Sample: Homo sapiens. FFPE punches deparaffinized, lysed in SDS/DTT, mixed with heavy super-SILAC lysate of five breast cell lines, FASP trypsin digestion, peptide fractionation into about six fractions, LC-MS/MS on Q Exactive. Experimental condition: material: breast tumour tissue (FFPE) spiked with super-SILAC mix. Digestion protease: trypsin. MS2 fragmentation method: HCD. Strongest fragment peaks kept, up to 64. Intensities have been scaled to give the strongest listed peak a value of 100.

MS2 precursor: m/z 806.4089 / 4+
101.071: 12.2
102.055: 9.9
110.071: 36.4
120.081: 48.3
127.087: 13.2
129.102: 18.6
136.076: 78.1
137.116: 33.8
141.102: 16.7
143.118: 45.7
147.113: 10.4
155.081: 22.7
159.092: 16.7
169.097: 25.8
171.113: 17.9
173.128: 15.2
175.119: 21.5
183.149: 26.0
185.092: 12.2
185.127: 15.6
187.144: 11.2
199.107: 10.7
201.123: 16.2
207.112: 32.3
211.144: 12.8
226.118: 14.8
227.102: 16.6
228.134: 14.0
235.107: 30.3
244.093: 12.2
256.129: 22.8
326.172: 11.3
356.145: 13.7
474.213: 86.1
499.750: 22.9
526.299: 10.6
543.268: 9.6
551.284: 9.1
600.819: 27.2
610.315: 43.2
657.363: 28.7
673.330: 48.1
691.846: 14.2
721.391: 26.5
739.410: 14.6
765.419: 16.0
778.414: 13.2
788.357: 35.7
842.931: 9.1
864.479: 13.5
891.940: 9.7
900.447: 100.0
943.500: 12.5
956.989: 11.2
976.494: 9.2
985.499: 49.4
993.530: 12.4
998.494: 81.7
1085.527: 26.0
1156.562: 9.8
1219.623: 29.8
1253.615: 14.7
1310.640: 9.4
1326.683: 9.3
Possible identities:
1. MARDPQRFVVIQNEDLGPASPLDSTFYR (confidence 0.99)
Mods: none | Share of listed intensity explained: 70% | Protein: Receptor tyrosine-protein kinase erbB-2 (ERBB2, P04626) | Organism: Homo sapiens | Observed mass: 3221.606 Da
What each peak is:
101.071: 12.2 = imm. Q
102.055: 9.9 = imm. E
110.071: 36.4 = unassigned
120.081: 48.3 = imm. F
127.087: 13.2 = internal GP-CO
129.102: 18.6 = unassigned
136.076: 78.1 = imm. Y
137.116: 33.8 = unassigned
141.102: 16.7 = internal PA-CO
143.118: 45.7 = internal LG-CO
147.113: 10.4 = unassigned
155.081: 22.7 = internal GP
159.092: 16.7 = unassigned
169.097: 25.8 = internal PA
171.113: 17.9 = internal LG
173.128: 15.2 = unassigned
175.119: 21.5 = y1
183.149: 26.0 = internal PL-CO
185.092: 12.2 = internal SP
185.127: 15.6 = unassigned
187.144: 11.2 = unassigned
199.107: 10.7 = unassigned
201.123: 16.2 = unassigned
207.112: 32.3 = unassigned
211.144: 12.8 = internal PL
226.118: 14.8 = internal PQ
227.102: 16.6 = unassigned
228.134: 14.0 = unassigned
235.107: 30.3 = unassigned
244.093: 12.2 = internal NE
256.129: 22.8 = internal PAS
326.172: 11.3 = internal PLD
356.145: 13.7 = unassigned
474.213: 86.1 = b4
499.750: 22.9 = y8^2
526.299: 10.6 = unassigned
543.268: 9.6 = y9^2
551.284: 9.1 = b9^2
600.819: 27.2 = b10^2
610.315: 43.2 = unassigned
657.363: 28.7 = b11^2
673.330: 48.1 = y5
691.846: 14.2 = unassigned
721.391: 26.5 = b12^2
739.410: 14.6 = unassigned
765.419: 16.0 = unassigned
778.414: 13.2 = b13^2
788.357: 35.7 = y6
842.931: 9.1 = b14^2
864.479: 13.5 = unassigned
891.940: 9.7 = b15-NH3^2
900.447: 100.0 = b15^2
943.500: 12.5 = unassigned
956.989: 11.2 = b16^2
976.494: 9.2 = b17-H2O^2
985.499: 49.4 = b17^2
993.530: 12.4 = unassigned
998.494: 81.7 = y8
1085.527: 26.0 = y9
1156.562: 9.8 = y10
1219.623: 29.8 = unassigned
1253.615: 14.7 = y11
1310.640: 9.4 = y12
1326.683: 9.3 = y23^2